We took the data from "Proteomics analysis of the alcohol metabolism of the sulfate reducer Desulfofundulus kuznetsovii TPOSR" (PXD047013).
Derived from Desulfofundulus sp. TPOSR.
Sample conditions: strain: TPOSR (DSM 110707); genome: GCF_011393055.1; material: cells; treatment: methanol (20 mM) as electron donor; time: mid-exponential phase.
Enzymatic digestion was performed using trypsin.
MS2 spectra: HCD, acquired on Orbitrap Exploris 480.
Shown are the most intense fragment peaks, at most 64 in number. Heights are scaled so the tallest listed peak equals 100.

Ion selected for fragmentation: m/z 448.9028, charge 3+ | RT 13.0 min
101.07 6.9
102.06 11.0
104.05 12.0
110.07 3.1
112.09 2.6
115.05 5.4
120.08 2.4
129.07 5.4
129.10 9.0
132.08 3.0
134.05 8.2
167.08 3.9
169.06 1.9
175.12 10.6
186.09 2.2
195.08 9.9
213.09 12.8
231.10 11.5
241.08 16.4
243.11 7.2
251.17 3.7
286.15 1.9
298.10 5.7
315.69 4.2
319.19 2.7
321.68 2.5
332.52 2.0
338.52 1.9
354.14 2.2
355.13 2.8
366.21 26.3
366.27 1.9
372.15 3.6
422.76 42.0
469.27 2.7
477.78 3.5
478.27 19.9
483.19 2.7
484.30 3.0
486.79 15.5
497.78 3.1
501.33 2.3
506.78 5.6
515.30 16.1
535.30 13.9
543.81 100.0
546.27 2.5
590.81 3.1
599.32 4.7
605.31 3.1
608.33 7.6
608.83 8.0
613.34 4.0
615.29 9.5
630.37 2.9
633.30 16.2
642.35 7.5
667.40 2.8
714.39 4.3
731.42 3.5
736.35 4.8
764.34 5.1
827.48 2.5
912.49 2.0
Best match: EEGGQLTEAVRR (near certain, 99%)
Elemental formula: C54H93N19O21; Precursor mass error: +5.4 ppm; Intensity explained: 70%; Neutral mass: 1343.687 Da; Cleavage: one end was not made by the enzyme; Residues whose order the peaks leave open: A9-R11
Peak identities:
- y1, 175.12
- y4, 501.33
- y4++, 251.17
- y5, 630.37
- y5++, 315.69
- y6, 731.42
- y6++, 366.21
- y7++, 422.76
- y8++, 486.79
- y9++, 515.30
- y10++, 543.81
- y11++, 608.33
- y4-NH3, 484.30
- y5-NH3, 613.34
- y6-NH3, 714.39
- y7-NH3, 827.48
- y8-H2O++, 477.78
- y8-NH3++, 478.27
- y9-NH3++, 506.78
- y10-NH3++, 535.30
- y11-H2O++, 599.32
- b2-H2O, 241.08
- b3-H2O, 298.10
- b4-H2O, 355.13
- b5-H2O, 483.19
- a1, 102.06
- a2, 231.10
- internal-GG, 115.05
- internal-GQ, 186.09
- internal-GGQ, 243.11
- internal-EGGQ, 372.15
- imm Q, 101.07
- imm R-NH3, 112.09